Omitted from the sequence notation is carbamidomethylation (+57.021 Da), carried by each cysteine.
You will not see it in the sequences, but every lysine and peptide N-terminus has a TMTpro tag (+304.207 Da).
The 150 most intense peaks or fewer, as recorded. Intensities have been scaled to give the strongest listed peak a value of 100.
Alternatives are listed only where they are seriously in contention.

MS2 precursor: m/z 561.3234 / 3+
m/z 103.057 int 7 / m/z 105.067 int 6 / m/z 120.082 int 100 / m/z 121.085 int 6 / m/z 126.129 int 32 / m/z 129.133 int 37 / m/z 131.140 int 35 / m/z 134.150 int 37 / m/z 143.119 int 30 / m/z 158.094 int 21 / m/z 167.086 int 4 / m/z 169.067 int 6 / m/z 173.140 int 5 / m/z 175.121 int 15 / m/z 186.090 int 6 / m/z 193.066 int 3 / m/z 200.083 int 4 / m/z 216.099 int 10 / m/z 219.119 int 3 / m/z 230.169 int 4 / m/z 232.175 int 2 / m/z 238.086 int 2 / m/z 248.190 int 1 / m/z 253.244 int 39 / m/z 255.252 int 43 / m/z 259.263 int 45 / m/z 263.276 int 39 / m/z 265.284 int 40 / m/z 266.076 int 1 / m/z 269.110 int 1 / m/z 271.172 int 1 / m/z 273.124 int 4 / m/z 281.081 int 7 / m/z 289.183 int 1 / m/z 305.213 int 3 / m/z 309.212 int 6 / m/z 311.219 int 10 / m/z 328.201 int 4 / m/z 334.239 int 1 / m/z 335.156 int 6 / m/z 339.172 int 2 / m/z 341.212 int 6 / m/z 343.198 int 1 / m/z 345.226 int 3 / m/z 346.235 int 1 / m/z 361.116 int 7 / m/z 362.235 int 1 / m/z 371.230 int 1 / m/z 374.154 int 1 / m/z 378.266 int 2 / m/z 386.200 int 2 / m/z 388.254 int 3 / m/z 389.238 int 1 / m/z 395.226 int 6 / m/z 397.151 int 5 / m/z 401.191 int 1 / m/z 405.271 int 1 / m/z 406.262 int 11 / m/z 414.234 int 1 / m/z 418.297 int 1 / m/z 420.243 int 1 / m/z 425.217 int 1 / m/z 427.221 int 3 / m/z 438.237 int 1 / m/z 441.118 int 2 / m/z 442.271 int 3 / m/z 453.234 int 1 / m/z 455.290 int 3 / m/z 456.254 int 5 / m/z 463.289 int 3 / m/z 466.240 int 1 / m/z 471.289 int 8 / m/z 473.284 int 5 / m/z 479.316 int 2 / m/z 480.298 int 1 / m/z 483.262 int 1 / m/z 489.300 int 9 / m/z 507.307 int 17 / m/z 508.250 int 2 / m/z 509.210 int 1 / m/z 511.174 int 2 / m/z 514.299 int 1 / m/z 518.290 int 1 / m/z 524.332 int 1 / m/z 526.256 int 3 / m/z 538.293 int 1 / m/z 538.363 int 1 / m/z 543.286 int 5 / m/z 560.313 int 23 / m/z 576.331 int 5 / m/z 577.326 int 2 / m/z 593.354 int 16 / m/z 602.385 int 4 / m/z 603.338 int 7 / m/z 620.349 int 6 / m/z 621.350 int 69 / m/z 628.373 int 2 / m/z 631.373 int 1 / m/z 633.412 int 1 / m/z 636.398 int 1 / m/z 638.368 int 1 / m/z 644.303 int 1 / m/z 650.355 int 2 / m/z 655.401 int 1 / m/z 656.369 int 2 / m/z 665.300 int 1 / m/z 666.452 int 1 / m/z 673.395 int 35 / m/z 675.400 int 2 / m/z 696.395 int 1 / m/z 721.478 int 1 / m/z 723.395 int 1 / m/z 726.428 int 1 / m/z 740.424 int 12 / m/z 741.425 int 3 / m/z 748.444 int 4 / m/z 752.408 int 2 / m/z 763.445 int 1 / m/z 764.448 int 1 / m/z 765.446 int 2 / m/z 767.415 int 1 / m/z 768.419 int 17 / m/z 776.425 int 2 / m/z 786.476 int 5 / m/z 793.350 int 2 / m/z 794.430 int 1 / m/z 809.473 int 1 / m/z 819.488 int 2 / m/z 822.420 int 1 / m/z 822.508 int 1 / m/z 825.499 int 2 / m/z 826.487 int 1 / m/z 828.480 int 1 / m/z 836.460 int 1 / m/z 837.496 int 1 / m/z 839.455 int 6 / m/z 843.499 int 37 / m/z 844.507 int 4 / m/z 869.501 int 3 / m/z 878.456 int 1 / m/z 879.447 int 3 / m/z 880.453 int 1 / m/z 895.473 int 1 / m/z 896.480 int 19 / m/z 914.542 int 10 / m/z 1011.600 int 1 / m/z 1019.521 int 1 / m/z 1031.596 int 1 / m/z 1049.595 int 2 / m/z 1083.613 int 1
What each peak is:
* 175.12 = y1 +R
* 345.23 = y3 +GL
* 473.28 = y4 +Q
* 673.40 = y6 +LS
* 786.48 = y7 +I
* 843.50 = y8 +G
* 914.54 = y9 +A
* 406.26 = b1 +T
* 507.31 = b2 +T
* 621.35 = b3 +N
* 768.42 = b4 +F
* 839.46 = b5 +A
* 896.48 = b6 +G
* 158.09 = y1-NH3
* 271.17 = y2-NH3
* 328.20 = y3-NH3
* 456.25 = y4-NH3
* 543.29 = y5-NH3
* 656.37 = y6-NH3
* 825.50 = y8-H2O
* 826.49 = y8-NH3
* 489.30 = b2-H2O
* 603.34 = b3-H2O
* 822.42 = b5-NH3
* 878.46 = b6-H2O
* 879.45 = b6-NH3
* 378.27 = a1
* 479.32 = a2
* 593.35 = a3
* 740.42 = a4
* 216.10 = internal-TN
* 371.23 = internal-GILS
* 386.20 = internal-LSQG
* 120.08 = imm(F)
* 305.21 = tag ion
* 126.13 = reporter ion
* 129.13 = reporter ion
* 131.14 = reporter ion
* 134.15 = reporter ion
* 121.09 = imm(F) 13C
* 741.43 = a4 13C
* 844.51 = y8 13C
* 880.45 = b6-NH3 13C
Candidate: TTNFAGILSQGLR
Conf.: 99%
Mods: only the fixed ones | Calculated mass: 1680.9484 Da | Mass error: +0.0 ppm | Share of listed intensity explained: 55% | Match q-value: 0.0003 | Precursor neutral mass: 1680.948 Da

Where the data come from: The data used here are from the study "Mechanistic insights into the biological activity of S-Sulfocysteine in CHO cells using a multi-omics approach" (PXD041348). The sample was prepared from Cricetulus griseus. Experimental condition: run type: fraction series; strain: CHO-K1 GS; material: cells; extract: tryptic peptides, high pH reversed-phase fraction; fraction: fraction 4. Digested with trypsin. The instrument in this experiment was timsTOF Pro.